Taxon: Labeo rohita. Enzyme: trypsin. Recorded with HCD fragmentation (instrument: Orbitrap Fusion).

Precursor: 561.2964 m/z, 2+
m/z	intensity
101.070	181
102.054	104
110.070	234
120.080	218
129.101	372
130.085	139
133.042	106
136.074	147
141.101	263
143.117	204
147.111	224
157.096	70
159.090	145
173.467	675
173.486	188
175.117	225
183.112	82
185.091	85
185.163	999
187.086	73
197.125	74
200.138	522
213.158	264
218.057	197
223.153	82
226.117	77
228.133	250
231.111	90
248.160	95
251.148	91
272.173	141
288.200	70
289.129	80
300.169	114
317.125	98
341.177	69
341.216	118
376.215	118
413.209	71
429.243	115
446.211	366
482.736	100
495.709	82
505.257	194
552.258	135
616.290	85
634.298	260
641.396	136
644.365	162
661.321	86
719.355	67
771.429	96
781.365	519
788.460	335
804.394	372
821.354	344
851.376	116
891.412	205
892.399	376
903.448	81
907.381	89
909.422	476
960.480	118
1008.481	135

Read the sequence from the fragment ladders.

For precursor m/z 561.2964 and charge 2+: neutral mass 1120.578 Da.

y series, C-terminal end first, starting from the mass of water plus a proton (19.018):
y1 147.111: +128.093 = K
y2 248.160: +101.049 = T
y3 376.215: +128.055 = Q
y4 505.257: +129.042 = E
y5 634.298: +129.041 = E
y6 781.365: +147.067 = F
y7 909.422: +128.057 = Q
y8 1008.481: +99.059 = V
Between the last y ion and the whole peptide (MH+): 113.10 = L/I

b series from the N-terminal end, starting value H+ (1.007):
b2 213.158: +212.151 = possibly L/I + V (order not shown)
b3 341.216: +128.058 = Q

Matched to LVQFEEQTK, 1120.576 Da calc. The mass differences alone cannot distinguish L from I.

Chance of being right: 0.99
Fragment ions:
- a2, 185.163
- y6, 781.365
- y7, 909.422
- y7-NH3, 892.399
- y1-H2O, 129.101
- y7-H2O^2+, 446.211
- b2, 213.158
- y5, 634.298
- y1, 147.111
- F immonium, 120.080
- y7-H2O, 891.412
- y4, 505.257
- Q immonium, 101.070
- y1-NH3, 130.085
- y8, 1008.481
- y3, 376.215
- b3, 341.216
- E immonium, 102.054
- y2, 248.160
- y5-H2O, 616.290
Likely also present: C[Carbamidomethyl]GVC[Carbamidomethyl]EQVLR/2 at m/z 560.77, with y1 175.117, b2 218.057, y2 288.200, b3 317.125, y5 644.365, y6 804.394, y8 960.480